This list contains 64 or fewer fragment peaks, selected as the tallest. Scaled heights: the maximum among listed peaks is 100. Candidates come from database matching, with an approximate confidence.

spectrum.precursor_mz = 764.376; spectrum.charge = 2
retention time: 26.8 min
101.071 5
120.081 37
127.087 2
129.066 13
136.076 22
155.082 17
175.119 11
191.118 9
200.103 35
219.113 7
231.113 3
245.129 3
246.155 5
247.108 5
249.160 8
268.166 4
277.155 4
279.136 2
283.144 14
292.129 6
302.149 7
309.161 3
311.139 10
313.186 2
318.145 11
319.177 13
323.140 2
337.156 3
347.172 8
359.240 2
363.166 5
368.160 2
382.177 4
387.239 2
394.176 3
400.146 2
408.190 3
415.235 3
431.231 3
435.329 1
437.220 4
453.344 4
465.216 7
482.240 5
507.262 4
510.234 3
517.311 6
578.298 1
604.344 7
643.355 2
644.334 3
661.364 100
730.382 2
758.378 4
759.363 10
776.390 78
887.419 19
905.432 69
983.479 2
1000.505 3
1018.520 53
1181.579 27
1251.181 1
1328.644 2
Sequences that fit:
1. GAAFYLEN[Deamidated]GSGTIAR: very high
Mods: deamidation on N8 | Chemical formula: C67H102N18O23 | Calculated mass: 1526.7365 Da | Cleavages seen: 12 of 14 | Taxon: Acanthamoeba castellanii | Order not fixed by the main ion series: G1-A2, G11-T12
Assignments:
101.071 5 [a2]
120.081 37 [F immonium]
127.087 2 [n/a]
129.066 13 [b2]
136.076 22 [Y immonium]
155.082 17 [n/a]
175.119 11 [y1]
191.118 9 [internal AF-CO]
200.103 35 [b3]
219.113 7 [internal AF]
231.113 3 [n/a]
245.129 3 [n/a]
246.155 5 [y2]
247.108 5 [n/a]
249.160 8 [internal YL-CO]
268.166 4 [n/a]
277.155 4 [internal YL]
279.136 2 [n/a]
283.144 14 [internal FY-CO]
292.129 6 [n/a]
302.149 7 [n/a]
309.161 3 [n/a]
311.139 10 [internal FY]
313.186 2 [n/a]
318.145 11 [n/a]
319.177 13 [a4]
323.140 2 [n/a]
337.156 3 [n/a]
347.172 8 [b4]
359.240 2 [y3]
363.166 5 [n/a]
368.160 2 [n/a]
382.177 4 [internal AFY]
387.239 2 [n/a]
394.176 3 [n/a]
400.146 2 [n/a]
408.190 3 [n/a]
415.235 3 [n/a]
431.231 3 [n/a]
435.329 1 [n/a]
437.220 4 [n/a]
453.344 4 [n/a]
465.216 7 [n/a]
482.240 5 [a5]
507.262 4 [n/a]
510.234 3 [b5]
517.311 6 [y5]
578.298 1 [n/a]
604.344 7 [y6]
643.355 2 [y7-H2O]
644.334 3 [y7-NH3]
661.364 100 [y7]
730.382 2 [n/a]
758.378 4 [y8-H2O]
759.363 10 [y8-NH3]
776.390 78 [y8]
887.419 19 [y9-H2O]
905.432 69 [y9]
983.479 2 [n/a]
1000.505 3 [y10-H2O]
1018.520 53 [y10]
1181.579 27 [y11]
1251.181 1 [n/a]
1328.644 2 [y12]

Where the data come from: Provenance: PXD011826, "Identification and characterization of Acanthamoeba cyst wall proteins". Source organism: Acanthamoeba castellanii str. Neff. Recorded for this sample: strain: Neff; material: purified mature cyst walls. The enzyme used for digestion was trypsin.